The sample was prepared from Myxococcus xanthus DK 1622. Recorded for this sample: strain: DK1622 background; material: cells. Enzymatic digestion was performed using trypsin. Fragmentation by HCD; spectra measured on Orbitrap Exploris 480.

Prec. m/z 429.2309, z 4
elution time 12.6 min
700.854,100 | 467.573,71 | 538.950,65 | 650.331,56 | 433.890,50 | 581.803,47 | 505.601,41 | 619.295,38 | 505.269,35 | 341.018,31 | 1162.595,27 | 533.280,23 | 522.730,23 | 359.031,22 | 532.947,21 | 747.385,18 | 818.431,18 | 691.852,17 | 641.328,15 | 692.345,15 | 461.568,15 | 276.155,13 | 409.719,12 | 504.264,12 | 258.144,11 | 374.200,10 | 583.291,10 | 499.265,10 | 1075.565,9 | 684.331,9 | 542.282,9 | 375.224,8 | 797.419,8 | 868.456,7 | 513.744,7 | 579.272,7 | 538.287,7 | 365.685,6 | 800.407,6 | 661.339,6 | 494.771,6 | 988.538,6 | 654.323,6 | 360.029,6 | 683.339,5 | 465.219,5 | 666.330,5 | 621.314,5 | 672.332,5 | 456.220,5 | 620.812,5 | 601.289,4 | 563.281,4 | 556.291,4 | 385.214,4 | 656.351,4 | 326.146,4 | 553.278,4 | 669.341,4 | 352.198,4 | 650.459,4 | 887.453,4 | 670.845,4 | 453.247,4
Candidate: VTITHSSGLAKDEVEK
Est. probability: 0.99
Alternatives: none
Modified residues: none; Molecular formula: C73H124N20O27; Theoretical neutral mass: 1712.8945 Da; Precursor mass error: +0.0 ppm; From protein: Chaperone protein DnaK (dnaK, A0AAE6KSK2); Residues: 492-507; Species: Myxococcus xanthus; Residues whose order the peaks leave open: G8-L9, E15-K16
Fragment annotation: 700.85 y_13++, 467.57 y_13+++, 538.95 y_15+++, 650.33 y_12++, 433.89 y_12+++, 581.80 y_11++, 505.60 y_14+++ 13C, 619.30 y_5, 505.27 y_14+++, 1162.60 y_11, 747.39 y_6, 818.43 y_7, 691.85 y_13-H2O++, 641.33 y_12-H2O++, 692.35 y_13-NH3++, 276.16 y_2, 409.72 y_7++, 504.26 y_4, 258.14 y_2-H2O, 374.20 y_6++, 1075.57 y_10, 375.22 y_3, 538.29 y_10++, 365.69 y_6-NH3++, 800.41 y_7-H2O, 661.34 b_13-H2O++, 494.77 y_9++, 988.54 y_9, 601.29 y_5-H2O, 326.15 THS internal, 352.20 ITH internal, 453.25 TITH internal